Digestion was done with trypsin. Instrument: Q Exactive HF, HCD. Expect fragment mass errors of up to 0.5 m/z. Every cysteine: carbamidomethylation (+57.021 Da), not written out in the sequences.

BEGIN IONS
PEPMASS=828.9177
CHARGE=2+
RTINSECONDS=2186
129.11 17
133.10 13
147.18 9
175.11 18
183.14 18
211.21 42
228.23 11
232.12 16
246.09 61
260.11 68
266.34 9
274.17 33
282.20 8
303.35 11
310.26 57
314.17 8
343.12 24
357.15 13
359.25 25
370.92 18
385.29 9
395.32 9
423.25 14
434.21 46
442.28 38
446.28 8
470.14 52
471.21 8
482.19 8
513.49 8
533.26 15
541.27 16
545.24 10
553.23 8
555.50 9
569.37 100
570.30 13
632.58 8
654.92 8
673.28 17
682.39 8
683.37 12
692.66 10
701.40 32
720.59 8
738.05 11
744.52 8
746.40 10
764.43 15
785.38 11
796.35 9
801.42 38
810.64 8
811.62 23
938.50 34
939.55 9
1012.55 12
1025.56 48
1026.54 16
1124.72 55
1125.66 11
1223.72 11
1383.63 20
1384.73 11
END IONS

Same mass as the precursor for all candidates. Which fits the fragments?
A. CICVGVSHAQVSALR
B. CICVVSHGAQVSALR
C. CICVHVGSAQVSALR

Candidate B. Matched fragment ions of the b and y series: 13 for A, 19 for B and 13 for C.

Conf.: firm
Identified fragments:
ion	m/z
a1	133.10
y1	175.11
a2	246.09
b2	274.17
y3	359.25
b3	434.21
y4	446.28
y9²⁺	470.14
y10²⁺	513.49
b4	533.26
y5	545.24
y6	673.28
y13-H2O²⁺	683.37
y13²⁺	692.66
b6-H2O	701.40
y7	744.52
y8	801.42
y9	938.50
y9 isotope	939.55
y10	1025.56
y10 isotope	1026.54
y11	1124.72
y11 isotope	1125.66
y12	1223.72
y13	1383.63
y13 isotope	1384.73